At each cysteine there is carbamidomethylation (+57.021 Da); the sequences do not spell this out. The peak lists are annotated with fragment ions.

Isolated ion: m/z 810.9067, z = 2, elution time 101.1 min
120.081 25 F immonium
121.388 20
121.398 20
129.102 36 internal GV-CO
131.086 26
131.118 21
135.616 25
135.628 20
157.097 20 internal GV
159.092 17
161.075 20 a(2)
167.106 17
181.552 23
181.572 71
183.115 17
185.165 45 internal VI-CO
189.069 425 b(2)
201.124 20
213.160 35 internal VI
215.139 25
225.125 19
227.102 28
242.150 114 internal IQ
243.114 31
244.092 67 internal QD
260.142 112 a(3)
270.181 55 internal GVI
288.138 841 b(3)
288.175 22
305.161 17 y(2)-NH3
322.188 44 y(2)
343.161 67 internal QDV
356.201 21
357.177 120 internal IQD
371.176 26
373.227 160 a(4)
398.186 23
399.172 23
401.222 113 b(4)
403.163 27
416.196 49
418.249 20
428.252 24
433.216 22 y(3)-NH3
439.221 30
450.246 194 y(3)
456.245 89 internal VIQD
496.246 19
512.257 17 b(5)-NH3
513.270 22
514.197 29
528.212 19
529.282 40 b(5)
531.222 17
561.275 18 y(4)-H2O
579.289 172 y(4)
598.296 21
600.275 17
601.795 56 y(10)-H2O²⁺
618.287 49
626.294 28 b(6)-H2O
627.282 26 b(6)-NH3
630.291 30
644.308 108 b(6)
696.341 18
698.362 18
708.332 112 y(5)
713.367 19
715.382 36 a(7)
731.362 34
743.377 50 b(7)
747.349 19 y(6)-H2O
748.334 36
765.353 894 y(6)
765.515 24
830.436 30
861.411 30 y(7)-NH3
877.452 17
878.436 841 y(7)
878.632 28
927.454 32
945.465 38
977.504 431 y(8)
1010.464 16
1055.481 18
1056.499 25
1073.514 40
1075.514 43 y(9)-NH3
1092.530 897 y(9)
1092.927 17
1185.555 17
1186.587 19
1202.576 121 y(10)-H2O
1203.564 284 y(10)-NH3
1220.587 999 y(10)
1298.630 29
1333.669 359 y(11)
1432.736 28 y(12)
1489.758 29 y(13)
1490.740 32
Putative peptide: MGVIQDVLGEEQRF, probability 0.99
Mods: none
Theoretical neutral mass: 1619.7977 Da
Cleavages seen: 12 of 13
Observed mass: 1619.799 Da
Cleavage: one end was not made by the enzyme
Order not fixed by the main ion series: R13-F14

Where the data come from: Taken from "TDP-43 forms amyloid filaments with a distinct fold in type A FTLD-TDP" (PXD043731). The sample is from Homo sapiens. Sarkosyl-insoluble, pronase-treated TDP-43 filaments dissolved in HFIP, reduced, alkylated, chymotrypsin-digested, STAGE-tip fractionated; nanoLC C18 (HSS T3) on Orbitrap Eclipse, DDA HCD MS2. Protease: chymotrypsin. The spectra come from Orbitrap Eclipse, and fragmentation was by HCD.